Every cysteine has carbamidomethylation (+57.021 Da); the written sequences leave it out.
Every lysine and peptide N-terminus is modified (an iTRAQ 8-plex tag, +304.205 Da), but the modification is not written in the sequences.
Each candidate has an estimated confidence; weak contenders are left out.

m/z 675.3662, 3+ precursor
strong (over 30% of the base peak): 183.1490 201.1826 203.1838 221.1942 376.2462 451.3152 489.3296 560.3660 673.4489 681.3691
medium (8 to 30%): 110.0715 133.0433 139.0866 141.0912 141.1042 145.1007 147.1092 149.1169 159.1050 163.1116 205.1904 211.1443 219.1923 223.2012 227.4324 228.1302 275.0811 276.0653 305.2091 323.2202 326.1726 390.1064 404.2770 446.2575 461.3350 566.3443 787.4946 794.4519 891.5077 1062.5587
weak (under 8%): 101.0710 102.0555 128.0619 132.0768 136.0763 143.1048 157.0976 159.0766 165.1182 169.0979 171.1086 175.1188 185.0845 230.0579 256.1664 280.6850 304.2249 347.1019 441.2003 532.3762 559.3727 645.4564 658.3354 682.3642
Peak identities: 133.0433 [Imm-C(cam)] | 169.0979 [AP internal] | 183.1490 [PL-CO internal] | 211.1443 [PL internal] | 275.0811 [NC internal] | 276.0653 [CD internal] | 305.2091 [whole tag] | 347.1019 [CDA internal] | 376.2462 [b1] | 390.1064 [NCD internal] | 446.2575 [y5++] | 451.3152 [y1] | 461.3350 [a2] | 489.3296 [b2] | 532.3762 [a3] | 560.3660 [b3] | 566.3443 [y2] | 645.4564 [a4] | 673.4489 [b4] | 681.3691 [y3] | 787.4946 [b5] | 794.4519 [y4] | 891.5077 [y5] | 1062.5587 [b7]
First choice: ALALNCDAPLDDK
Reliability: confident, 99%
Also possible: none found
Modified residues: only the fixed ones
Elemental formula: C73[13C]14H146N22[15N]2O28S
Monoisotopic mass: 2023.0870 Da
Bonds covered: 11 of 12
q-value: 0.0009
Residues the ladder does not order: C6-D7

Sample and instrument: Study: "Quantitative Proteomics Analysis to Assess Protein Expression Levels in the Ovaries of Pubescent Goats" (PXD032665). The analysed material came from Capra hircus. Recorded for this sample: strain: Anhui white goat; material: ovary; itraq mix: prepubertal and pubertal ovaries. Cleavage enzyme: trypsin. MS used: Q Exactive HF.